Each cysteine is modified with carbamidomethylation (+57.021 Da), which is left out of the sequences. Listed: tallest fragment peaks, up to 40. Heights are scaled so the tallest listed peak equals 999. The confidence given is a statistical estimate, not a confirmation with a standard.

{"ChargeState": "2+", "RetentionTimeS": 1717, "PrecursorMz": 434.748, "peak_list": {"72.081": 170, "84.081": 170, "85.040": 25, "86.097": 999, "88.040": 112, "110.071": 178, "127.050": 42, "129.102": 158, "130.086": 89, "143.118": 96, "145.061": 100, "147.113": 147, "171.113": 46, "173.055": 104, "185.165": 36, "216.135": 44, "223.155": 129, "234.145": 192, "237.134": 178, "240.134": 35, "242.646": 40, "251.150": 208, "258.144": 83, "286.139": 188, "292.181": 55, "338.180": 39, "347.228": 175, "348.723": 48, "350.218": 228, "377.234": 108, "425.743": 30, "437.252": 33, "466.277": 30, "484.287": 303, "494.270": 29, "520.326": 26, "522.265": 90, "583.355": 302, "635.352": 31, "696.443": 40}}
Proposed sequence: DGLVHISK
Match probability: 99%
Theoretical neutral mass: 867.4814 Da
Share of listed intensity explained: 97%
Protein match: Polyribonucleotide nucleotidyltransferase (pnp, A0A9R0UBP2)
Residues: 682-689
Organism: Amycolatopsis mediterranei
Order not fixed by the main ion series: none
Assigned peaks:
y1	147.11
y2	234.15
y3	347.23
y4	484.29
y4++	242.65
y5	583.36
y5++	292.18
y6	696.44
y6++	348.72
y7++	377.23
b2	173.06
b3	286.14
b5	522.27
b6	635.35
y1-H2O	129.10
y1-NH3	130.09
y2-H2O	216.14
y4-H2O	466.28
a1	88.04
a2	145.06
a3	258.14
a5	494.27
parent-H2O++	425.74
internal-GL-CO	143.12
internal-GL	171.11
internal-HI-CO	223.16
internal-VH	237.13
internal-HI	251.15
internal-HIS	338.18
internal-LVH	350.22
internal-VHIS	437.25
V immonium	72.08
K-NH3 immonium	84.08
L/I immonium	86.10
H immonium	110.07

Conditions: Species sampled: Amycolatopsis mediterranei S699. The sample: material: cells. Peptides were produced with trypsin as the protease. The experiment used Q Exactive as its mass spectrometer.